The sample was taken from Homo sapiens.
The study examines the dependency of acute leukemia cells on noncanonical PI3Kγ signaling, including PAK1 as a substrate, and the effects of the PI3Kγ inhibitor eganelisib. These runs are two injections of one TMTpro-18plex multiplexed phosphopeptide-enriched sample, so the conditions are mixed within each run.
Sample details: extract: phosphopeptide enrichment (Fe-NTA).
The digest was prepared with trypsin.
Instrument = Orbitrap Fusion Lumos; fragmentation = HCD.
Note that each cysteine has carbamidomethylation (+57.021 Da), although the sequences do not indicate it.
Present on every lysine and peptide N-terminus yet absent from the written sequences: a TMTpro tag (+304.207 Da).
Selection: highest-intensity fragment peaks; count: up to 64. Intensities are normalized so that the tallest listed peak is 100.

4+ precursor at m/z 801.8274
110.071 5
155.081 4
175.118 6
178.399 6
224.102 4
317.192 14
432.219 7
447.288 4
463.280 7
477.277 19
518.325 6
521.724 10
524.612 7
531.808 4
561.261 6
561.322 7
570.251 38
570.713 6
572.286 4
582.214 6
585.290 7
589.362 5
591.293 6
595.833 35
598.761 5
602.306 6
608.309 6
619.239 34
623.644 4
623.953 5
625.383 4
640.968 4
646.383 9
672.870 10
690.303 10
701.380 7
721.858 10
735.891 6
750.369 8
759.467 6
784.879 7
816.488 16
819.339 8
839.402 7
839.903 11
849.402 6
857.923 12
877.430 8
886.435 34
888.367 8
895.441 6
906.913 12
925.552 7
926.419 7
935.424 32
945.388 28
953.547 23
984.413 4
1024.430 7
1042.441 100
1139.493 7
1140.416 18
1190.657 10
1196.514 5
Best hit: AAAAGLGHPAS[Phospho]PGGS[Phospho]EDGPPGS[Phospho]EEEDAAR
Estimated probability: 99%
Other contenders: none close
Mods: phosphorylation on S11, phosphorylation on S15 and phosphorylation on S22 | Molecular formula: C116[13C]7H194N35[15N]2O57P3 | Precursor mass error: -0.1 ppm | Explained intensity: 76% | Bond coverage: 18 of 28 | Source protein: AT-rich interactive domain-containing protein 3A (ARID3A, Q99856) | Stretches of unproven order: A1-A2, P9-A10, S11-G13, S15-G18, P20-S22
Ion assignments:
m/z 110.071: immonium H
m/z 155.081: internal PG
m/z 175.118: y1
m/z 317.192: y3
m/z 432.219: y4
m/z 447.288: b2
m/z 477.277: b8²⁺
m/z 518.325: b3
m/z 521.724: y10-H3PO4²⁺
m/z 561.261: y5
m/z 561.322: b10²⁺
m/z 570.251: y11-H3PO4²⁺
m/z 570.713: y10²⁺
m/z 589.362: b4
m/z 595.833: b11-H3PO4²⁺
m/z 598.761: y12-H3PO4²⁺
m/z 619.239: y11²⁺
m/z 646.383: b5
m/z 672.870: b13-H3PO4²⁺
m/z 690.303: y6
m/z 701.380: b14-H3PO4²⁺
m/z 721.858: b13²⁺
m/z 750.369: b14²⁺
m/z 759.467: b6
m/z 784.879: b15-H3PO4²⁺
m/z 816.488: b7
m/z 819.339: y7
m/z 849.402: b16-H3PO4²⁺
m/z 888.367: y8-H3PO4
m/z 906.913: b17-H3PO4²⁺
m/z 925.552: a8
m/z 935.424: b18-H3PO4²⁺
m/z 945.388: y9-H3PO4
m/z 953.547: b8
m/z 984.413: b18²⁺
m/z 1042.441: y10-H3PO4
m/z 1139.493: y11-H3PO4
m/z 1140.416: y10
m/z 1190.657: b11-H3PO4
m/z 1196.514: y12-H3PO4